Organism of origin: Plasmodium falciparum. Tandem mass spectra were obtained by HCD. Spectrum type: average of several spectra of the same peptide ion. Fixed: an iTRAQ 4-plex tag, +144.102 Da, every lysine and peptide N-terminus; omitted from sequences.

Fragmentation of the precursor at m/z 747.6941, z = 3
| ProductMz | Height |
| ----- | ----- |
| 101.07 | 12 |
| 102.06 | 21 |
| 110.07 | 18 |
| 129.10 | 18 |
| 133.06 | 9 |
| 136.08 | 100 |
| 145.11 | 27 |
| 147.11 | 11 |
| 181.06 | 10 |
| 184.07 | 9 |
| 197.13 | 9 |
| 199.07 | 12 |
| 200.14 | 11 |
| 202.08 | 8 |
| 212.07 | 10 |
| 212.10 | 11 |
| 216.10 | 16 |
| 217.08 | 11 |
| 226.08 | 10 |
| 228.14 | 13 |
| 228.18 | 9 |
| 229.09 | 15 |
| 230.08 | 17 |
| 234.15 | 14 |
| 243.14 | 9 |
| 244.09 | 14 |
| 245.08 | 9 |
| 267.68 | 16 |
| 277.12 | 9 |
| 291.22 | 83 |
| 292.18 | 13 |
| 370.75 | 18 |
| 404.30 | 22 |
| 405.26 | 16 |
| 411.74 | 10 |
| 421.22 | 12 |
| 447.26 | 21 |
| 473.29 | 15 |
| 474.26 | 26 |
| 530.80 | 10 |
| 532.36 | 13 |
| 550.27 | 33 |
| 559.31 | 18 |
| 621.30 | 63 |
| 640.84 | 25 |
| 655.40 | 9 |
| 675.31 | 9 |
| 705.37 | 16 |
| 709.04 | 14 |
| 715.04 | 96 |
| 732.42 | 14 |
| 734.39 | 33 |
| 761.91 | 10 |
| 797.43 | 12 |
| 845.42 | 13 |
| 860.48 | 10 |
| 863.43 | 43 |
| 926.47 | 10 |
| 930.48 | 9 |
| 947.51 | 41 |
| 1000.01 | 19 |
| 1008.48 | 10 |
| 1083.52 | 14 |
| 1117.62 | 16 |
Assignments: [(291.22, "y1"), (267.68, "y3++"), (292.18, "b1"), (421.22, "b2"), (550.27, "b3"), (621.30, "b4"), (734.39, "b5"), (863.43, "b6"), (1083.52, "b8"), (732.42, "y5-H3PO4"), (860.48, "y6-H3PO4"), (947.51, "y7-H3PO4"), (474.26, "y7-H3PO4++"), (530.80, "y8-H3PO4++"), (1117.62, "y9-H3PO4"), (559.31, "y9-H3PO4++"), (640.84, "y10-H3PO4++"), (705.37, "y11-H3PO4++"), (761.91, "y12-H3PO4++"), (797.43, "y13-H3PO4++"), (926.47, "y15-H3PO4++"), (845.42, "b6-H2O"), (1008.48, "b7-H2O"), (715.04, "precursor-H3PO4+++"), (216.10, "internal SQ"), (243.14, "internal LE"), (101.07, "immonium Q"), (102.06, "immonium E"), (136.08, "immonium Y"), (145.11, "intact tag")]
Rank 1: FEEALEYGISQES(+79.97)SRK, 55% / FEEALEYGISQESS(+79.97)RK, 40%